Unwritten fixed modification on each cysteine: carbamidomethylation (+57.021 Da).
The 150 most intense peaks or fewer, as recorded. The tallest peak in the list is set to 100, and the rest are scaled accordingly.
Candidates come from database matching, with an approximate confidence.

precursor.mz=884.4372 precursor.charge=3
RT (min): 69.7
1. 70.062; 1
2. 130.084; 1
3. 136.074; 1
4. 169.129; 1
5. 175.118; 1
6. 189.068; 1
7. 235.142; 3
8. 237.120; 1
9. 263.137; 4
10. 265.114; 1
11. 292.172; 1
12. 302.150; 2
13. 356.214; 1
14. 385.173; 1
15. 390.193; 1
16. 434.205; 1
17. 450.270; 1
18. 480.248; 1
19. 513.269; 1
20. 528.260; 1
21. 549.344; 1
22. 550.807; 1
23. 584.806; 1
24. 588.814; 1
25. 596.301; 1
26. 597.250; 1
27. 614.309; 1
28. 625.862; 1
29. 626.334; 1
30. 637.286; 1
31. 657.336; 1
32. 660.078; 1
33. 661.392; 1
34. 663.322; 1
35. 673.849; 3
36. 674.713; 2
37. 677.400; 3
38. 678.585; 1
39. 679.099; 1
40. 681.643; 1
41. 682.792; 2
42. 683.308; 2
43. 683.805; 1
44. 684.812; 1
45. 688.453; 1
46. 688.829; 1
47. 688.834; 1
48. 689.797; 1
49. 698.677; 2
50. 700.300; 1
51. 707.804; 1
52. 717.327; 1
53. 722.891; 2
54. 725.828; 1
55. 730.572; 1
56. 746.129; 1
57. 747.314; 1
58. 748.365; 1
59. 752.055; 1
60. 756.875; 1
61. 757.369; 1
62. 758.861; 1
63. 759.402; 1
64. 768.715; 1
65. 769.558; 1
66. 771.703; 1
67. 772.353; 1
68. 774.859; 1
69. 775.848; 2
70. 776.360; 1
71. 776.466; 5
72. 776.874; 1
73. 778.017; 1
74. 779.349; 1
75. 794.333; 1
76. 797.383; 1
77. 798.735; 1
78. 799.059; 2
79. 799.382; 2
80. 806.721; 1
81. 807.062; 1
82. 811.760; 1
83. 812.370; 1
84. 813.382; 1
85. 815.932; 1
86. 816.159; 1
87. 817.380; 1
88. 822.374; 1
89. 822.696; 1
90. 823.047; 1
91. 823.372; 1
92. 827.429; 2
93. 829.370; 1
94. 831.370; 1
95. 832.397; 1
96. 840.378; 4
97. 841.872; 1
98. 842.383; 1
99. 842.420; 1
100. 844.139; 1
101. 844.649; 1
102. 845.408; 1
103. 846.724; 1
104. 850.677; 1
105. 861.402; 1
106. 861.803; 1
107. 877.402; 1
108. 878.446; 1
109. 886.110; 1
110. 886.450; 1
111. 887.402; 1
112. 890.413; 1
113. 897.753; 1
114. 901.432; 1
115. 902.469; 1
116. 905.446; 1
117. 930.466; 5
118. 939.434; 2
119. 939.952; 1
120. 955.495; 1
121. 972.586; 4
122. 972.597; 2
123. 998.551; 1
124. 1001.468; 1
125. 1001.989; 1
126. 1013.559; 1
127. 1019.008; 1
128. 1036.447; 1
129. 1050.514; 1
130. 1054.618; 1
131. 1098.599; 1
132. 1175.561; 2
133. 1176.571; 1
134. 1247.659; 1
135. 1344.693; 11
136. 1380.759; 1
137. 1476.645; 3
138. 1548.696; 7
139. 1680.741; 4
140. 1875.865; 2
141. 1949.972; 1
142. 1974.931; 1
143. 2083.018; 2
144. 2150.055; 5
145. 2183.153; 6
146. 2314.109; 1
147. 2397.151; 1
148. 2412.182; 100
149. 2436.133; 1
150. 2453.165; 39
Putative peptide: VDECPGHFGHIDLAMPVVQVGFVK, highly likely, 90%
Modified residues: only the fixed ones; Formula: C120H183N31O33S2; Intensity explained: 11%; Observed mass: 2650.290 Da; Order taken from the database: V1-D12, L13-A14, P16-V17, G21-K24
Ions assigned: y_4+ at 450.270; y_5+ at 549.344; y_6+ at 677.400; b_12++ at 682.792; b_14++ at 774.859; y_7+ at 776.466; b_15-H2O++ at 831.370; b_15++ at 840.378; prec-H2O+++ at 878.446; y_9+ at 972.586; b_14+ at 1548.696; b_17+ at 1875.865; b_18+ at 1974.931

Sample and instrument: Species: Cuniculiplasma divulgatum. Sample details: strain: S5 (JCM 30642T); material: cells; medium: modified DSMZ medium 88. Digestion: trypsin.